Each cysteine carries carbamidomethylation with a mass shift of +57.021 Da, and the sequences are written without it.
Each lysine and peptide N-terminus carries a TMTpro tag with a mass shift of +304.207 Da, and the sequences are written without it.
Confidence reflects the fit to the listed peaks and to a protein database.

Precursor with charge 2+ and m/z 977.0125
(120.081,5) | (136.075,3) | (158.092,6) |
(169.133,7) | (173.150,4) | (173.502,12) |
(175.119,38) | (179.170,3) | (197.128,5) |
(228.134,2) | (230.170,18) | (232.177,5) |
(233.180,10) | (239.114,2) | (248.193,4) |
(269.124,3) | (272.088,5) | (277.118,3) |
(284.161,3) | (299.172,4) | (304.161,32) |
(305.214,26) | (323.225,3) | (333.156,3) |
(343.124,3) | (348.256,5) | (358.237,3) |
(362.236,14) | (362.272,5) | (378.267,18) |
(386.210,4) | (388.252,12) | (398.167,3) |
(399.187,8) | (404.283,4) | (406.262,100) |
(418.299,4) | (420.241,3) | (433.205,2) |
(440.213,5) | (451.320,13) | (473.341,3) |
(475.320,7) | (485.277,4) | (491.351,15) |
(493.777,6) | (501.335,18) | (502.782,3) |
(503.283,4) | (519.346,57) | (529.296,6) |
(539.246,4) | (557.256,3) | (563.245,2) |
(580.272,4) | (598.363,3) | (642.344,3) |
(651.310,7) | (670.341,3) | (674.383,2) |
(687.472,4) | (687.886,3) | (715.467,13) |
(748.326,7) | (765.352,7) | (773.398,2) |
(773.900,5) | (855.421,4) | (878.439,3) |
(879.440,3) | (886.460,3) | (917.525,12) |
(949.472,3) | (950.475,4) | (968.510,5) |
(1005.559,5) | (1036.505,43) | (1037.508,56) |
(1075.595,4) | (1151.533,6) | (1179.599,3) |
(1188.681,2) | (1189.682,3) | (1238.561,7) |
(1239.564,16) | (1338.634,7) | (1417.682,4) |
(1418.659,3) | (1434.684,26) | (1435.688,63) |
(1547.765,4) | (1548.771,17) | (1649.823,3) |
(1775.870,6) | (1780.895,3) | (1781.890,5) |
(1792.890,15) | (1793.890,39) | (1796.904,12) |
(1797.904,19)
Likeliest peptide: TLPVSDSALNAFEER [near certain, 99%]
Modifications: only the fixed ones | Formula: C79[13C]7H138N20[15N]2O29 | Precursor mass error: -3.6 ppm | Bonds covered: 13 of 14 | Observed mass: 1952.010 Da | Order not fixed by the main ion series: P3-V4
Peaks accounted for: 406.262 = b1, 519.346 = b2, 1036.505 = y9, 175.119 = y1, 304.161 = y2, 305.214 = cleaved tag, 1434.684 = y13, 378.267 = a1, 501.335 = b2-18, 491.351 = a2, 715.467 = b4, 917.525 = b6, 399.187 = internal-PVSD, 748.326 = y6-17, 651.310 = y5, 169.133 = internal-PV-28, 1238.561 = y11, 765.352 = y6, 158.092 = y1-17, 1151.533 = y10, 120.081 = imm F, 968.510 = precursor-17^2, 197.128 = internal-PV, 1075.595 = b8, 687.472 = a4, 580.272 = y4, 1547.765 = y14, 299.172 = internal-ALN, 1189.682 = b9 M+1, 284.161 = internal-PVS, 949.472 = y8, 879.440 = y7 M+1, 878.439 = y7, 277.118 = internal-FE, 333.156 = internal-NAF, 557.256 = internal-PVSDSA, 433.205 = y3, 1188.681 = b9, 228.134 = internal-LN, 563.245 = y4-17

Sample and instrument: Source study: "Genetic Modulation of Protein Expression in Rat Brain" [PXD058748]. Source organism: Rattus norvegicus. Experimental condition: material: whole brain. Proteins were cut into peptides with trypsin. Tandem mass spectra were obtained on Orbitrap Fusion by means of HCD fragmentation.